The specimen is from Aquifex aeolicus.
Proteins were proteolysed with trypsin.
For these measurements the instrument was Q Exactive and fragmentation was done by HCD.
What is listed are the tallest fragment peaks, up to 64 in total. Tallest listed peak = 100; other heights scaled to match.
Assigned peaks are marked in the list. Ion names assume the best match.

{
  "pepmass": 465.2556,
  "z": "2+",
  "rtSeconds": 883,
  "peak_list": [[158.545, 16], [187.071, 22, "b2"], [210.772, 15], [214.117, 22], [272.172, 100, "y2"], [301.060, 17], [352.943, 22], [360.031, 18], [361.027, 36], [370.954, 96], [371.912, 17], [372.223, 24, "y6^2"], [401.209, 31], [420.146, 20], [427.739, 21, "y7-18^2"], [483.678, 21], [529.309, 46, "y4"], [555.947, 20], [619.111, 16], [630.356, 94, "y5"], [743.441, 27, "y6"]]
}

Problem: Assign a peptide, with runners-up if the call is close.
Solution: GEITKEPR
Reliability: near certain

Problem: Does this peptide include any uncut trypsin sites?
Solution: Yes, 1; the enzyme did not cut after K5.